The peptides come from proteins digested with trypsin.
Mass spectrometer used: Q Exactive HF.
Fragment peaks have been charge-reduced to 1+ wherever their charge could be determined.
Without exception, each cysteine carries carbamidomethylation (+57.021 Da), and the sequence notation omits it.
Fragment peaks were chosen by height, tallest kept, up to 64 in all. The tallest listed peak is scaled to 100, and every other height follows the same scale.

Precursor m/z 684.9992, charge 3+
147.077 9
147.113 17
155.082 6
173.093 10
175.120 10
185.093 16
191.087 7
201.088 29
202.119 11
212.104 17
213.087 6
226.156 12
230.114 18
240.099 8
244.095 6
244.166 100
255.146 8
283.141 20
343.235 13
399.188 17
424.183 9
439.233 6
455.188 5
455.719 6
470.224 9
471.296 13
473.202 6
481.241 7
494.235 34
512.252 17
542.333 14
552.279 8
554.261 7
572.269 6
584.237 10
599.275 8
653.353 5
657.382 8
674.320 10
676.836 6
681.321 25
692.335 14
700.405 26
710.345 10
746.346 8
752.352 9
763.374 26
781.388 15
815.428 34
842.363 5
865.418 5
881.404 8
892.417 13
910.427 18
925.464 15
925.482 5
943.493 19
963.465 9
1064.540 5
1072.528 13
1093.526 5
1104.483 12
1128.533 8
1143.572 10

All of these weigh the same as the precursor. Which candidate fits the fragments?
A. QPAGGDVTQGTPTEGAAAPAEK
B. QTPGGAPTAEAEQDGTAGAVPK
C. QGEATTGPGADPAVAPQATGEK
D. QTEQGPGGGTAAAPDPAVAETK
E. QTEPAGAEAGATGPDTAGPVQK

Candidate B.

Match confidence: almost certain
Assignments:
147.11 → y1
244.17 → y2
343.24 → y3
471.30 → y5
542.33 → y6
700.41 → y8
815.43 → y9
943.49 → y10
1072.53 → y11
1143.57 → y12
230.11 → b2
512.25 → b6
710.35 → b8
781.39 → b9
910.43 → b10
226.16 → y2-H2O
925.48 → y10-H2O
212.10 → b2-H2O
213.09 → b2-NH3
424.18 → b5-NH3
494.24 → b6-H2O
692.34 → b8-H2O
763.37 → b9-H2O
892.42 → b10-H2O
963.47 → b11-H2O
202.12 → a2
155.08 → internal PG
173.09 → internal TA
201.09 → internal AE
244.10 → internal QD
283.14 → internal PGGA
399.19 → internal PTAE
470.22 → internal PTAEA
481.24 → internal PGGAPT